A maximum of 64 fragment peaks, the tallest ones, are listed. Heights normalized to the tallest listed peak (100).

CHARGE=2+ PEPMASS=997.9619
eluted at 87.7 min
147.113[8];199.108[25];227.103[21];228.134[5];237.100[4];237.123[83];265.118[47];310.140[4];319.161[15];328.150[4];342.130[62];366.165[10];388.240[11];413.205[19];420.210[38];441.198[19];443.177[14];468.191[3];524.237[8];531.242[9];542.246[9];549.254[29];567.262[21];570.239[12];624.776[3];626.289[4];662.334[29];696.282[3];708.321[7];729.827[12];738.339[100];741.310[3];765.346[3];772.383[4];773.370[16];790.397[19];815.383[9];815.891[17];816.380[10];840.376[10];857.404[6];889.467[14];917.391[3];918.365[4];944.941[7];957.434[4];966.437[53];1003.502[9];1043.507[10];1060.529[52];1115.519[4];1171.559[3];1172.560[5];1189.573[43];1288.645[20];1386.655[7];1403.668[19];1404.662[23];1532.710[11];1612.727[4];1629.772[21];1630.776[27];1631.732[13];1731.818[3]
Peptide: TYTPEDVEGNVQLETGDK [firm, 99%]
Modified residues: none
Elemental formula: C84H131N21O35
Theoretical neutral mass: 1993.9116 Da
Mass error: -1.2 ppm
Bonds covered: 15 of 17
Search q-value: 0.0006
From protein: Cold shock domain-containing protein E1 (CSDE1, O75534)
Protein positions: 140-157
Organism: Homo sapiens
Observed mass: 1993.909 Da
Specificity: one end was not made by the enzyme
Fragment matches: 147.113 (y1); 319.161 (y3); 420.210 (y4); 549.254 (y5); 662.334 (y6); 790.397 (y7); 889.467 (y8); 1003.502 (y9); 1060.529 (y10); 1189.573 (y11); 1288.645 (y12); 1403.668 (y13); 1532.710 (y14); 1629.772 (y15); 815.383 (y15^2); 265.118 (b2); 366.165 (b3); 531.242 (y5-H2O); 772.383 (y7-H2O); 773.370 (y7-NH3); 1043.507 (y10-NH3); 1171.559 (y11-H2O); 1172.560 (y11-NH3); 1386.655 (y13-NH3); 1612.727 (y15-NH3); 857.404 (y16-NH3^2); 917.391 (b8-H2O); 237.123 (a2); 199.108 (int. TP); 227.103 (int. PE); 228.134 (int. VQ); 310.140 (int. TPE-H2O); 328.150 (int. TPE); 342.130 (int. PED); 441.198 (int. PEDV); 443.177 (int. TPED); 570.239 (int. PEDVE); 1404.662 (y13 13C); 1630.776 (y15 13C)

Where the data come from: The sample was sourced from Homo sapiens. Experimental condition: material: nuclear extract of leukemia cells; extract: BRD4 immunopurification, on-bead digest. The proteins underwent trypsin digestion. Precursors were fragmented using HCD; instrument: Q Exactive.